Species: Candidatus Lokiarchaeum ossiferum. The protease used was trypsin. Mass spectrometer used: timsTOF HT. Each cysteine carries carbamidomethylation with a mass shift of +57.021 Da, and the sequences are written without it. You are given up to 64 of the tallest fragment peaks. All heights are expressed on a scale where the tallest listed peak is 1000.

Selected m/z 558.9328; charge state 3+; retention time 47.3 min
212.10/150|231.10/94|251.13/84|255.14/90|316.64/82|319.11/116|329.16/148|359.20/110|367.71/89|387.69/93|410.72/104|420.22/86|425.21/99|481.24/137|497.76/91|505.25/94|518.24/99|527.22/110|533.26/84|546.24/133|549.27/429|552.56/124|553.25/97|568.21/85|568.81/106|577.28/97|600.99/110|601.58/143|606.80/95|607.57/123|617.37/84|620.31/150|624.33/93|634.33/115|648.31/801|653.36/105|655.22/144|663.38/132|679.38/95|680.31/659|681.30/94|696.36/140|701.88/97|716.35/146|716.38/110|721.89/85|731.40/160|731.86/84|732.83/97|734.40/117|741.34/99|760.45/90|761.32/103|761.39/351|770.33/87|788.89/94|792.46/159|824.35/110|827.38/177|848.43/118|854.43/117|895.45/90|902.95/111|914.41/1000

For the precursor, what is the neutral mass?
1673.777 Da, obtained as 3 × (m/z − 1.00728).

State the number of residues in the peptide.
The peptide has 14 residues.

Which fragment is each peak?
420.22 -> y3 | 505.25 -> y8-H2O^2 | 549.27 -> y4 | 577.28 -> b5 | 606.80 -> y10^2 | 620.31 -> a6 | 648.31 -> b6 | 680.31 -> y5 | 761.39 -> b7 | 827.38 -> y6 | 848.43 -> b8 | 914.41 -> y7

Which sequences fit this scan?
VEHPNAISFMECLK, 99%

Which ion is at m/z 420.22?
m/z 420.22 is due to y3, that is, the last 3 residues (CLK), charge 1+.

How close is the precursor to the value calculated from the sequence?
The error is -8.3 ppm relative to the theoretical m/z of 558.9375.

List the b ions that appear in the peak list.
b5, b6, b7 and b8.

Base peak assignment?
m/z 914.41 is y7: the last 7 residues (SFMECLK), charge 1+.